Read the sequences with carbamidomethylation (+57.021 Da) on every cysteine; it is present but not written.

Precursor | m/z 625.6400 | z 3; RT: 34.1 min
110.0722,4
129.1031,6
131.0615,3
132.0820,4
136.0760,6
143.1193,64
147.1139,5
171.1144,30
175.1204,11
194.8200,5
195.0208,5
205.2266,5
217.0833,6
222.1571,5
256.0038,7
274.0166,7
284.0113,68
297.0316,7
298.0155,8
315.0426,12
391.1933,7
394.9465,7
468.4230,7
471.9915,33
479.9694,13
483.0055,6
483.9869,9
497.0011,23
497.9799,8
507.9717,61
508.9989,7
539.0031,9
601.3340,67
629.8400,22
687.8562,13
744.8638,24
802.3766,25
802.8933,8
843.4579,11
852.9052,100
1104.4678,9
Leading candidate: AVTDDDTGQ(+0.98)KEIPISER
Assignment confidence: high
Alternatives: none
Modifications: deamidation on Q9
Monoisotopic mass: 1873.8905 Da
Explained intensity: 50%
Bond coverage: 8 of 16
Protein's organism: Homo sapiens
Observed mass: 1873.898 Da
Labelled peaks: 143.1193: a2 | 171.1144: b2 | 175.1204: y1 | 217.0833: int TD | 391.1933: y3 | 601.3340: y5 | 629.8400: y11^2 | 744.8638: y13^2 | 802.3766: y14^2 | 843.4579: y7 | 852.9052: y15^2

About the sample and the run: The sample was sourced from Homo sapiens. Fragmentation method: HCD.